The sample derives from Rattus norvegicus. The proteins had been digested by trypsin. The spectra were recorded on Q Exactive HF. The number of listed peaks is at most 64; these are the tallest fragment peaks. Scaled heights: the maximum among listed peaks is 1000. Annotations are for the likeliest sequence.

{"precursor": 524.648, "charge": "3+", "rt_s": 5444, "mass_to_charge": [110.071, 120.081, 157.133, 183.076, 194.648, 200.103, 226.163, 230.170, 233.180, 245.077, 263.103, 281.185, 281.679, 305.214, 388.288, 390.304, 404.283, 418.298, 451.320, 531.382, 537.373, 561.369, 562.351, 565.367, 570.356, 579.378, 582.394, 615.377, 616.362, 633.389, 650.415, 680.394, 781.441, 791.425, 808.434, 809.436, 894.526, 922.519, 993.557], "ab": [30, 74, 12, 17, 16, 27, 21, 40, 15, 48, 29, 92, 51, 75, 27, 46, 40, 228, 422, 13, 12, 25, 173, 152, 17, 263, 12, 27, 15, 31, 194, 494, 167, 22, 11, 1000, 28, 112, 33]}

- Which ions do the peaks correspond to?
  y1 at 451.320 | y1^2+ at 226.163 | y2 at 579.378 | y3 at 650.415 | b1 at 418.298 | b2 at 565.367 | b3 at 680.394 | b4 at 809.436 | b5 at 922.519 | b6 at 993.557 | y2-18 at 561.369 | y2-17 at 562.351 | y2-17^2+ at 281.679 | y3-17 at 633.389 | b4-18 at 791.425 | a1 at 390.304 | a2 at 537.373 | a4 at 781.441 | a5 at 894.526 | internal-AQ at 200.103 | internal-DE at 245.077 | internal-FD at 263.103 | imm. F at 120.081 | tag ion at 305.214

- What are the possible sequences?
  (tmtpro)-LFDELAQK(tmtpro) [firm, 99%]

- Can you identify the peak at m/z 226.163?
  Peak at m/z 226.163, assigned y1^2+: the last residue (K), charge 2+.

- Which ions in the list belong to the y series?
  y1, y2 and y3.

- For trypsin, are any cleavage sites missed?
  Count: 0.